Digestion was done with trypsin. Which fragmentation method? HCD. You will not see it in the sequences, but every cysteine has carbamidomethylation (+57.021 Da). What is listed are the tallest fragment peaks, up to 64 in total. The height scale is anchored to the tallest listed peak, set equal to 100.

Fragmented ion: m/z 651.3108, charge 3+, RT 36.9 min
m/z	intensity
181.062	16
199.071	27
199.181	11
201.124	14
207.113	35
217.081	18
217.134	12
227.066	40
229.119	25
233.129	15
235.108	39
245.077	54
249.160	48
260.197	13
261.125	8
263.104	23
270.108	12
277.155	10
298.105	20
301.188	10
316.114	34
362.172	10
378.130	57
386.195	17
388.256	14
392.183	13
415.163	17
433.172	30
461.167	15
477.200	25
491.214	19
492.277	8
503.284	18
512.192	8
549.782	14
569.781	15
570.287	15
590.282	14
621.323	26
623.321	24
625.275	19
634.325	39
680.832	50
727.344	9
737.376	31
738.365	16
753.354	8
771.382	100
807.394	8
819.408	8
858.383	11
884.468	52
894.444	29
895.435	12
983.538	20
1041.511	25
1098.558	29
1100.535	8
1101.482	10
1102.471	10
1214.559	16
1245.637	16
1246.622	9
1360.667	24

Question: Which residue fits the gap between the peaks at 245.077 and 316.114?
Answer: For a gap of 71.037, the match is alanine (A), with residue mass 71.037.

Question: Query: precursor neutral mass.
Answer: Neutral mass: 1950.911 Da; formula: (m/z − 1.00728) × 3.

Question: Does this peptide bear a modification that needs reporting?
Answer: The answer is no.

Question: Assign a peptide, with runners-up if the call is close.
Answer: EDAYIDFDVIHMDQLK [0.99]

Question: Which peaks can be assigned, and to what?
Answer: 771.382: y_6, 378.130: internal DFD, 245.077: b_2, 884.468: y_7, 680.832: y_11²⁺, 249.160: internal YI-CO, 227.066: b_2-H2O, 235.108: internal AY, 634.325: y_5, 207.113: internal AY-CO, 316.114: b_3, 737.376: y_12²⁺, 1098.558: y_9, 477.200: internal DFDV, 229.119: internal ID, 1360.667: y_11, 623.321: y_10²⁺, 263.104: internal DF, 298.105: b_3-H2O, 983.538: y_8, 491.214: internal IDFD, 217.081: a_2, 503.284: y_4, 386.195: y_6²⁺, 1245.637: y_10, 461.167: b_4-H2O, 549.782: y_9²⁺, 388.256: y_3, 201.124: internal ID-CO, 260.197: y_2, 392.183: internal YID, 277.155: internal YI, 362.172: internal FDV, 512.192: internal HMDQ, 492.277: y_8²⁺

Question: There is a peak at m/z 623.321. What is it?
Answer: mz=623.321; ion=y_10²⁺; description=the last 10 residues (FDVIHMDQLK), charge 2+

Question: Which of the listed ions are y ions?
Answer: y2, y3, y4, y5, y6, y7, y8, y9, y10, y11 and y12.

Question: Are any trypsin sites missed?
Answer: No site was missed.

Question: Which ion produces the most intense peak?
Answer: At m/z 771.382 the ion is y_6, which denotes the last 6 residues (HMDQLK), charge 1+.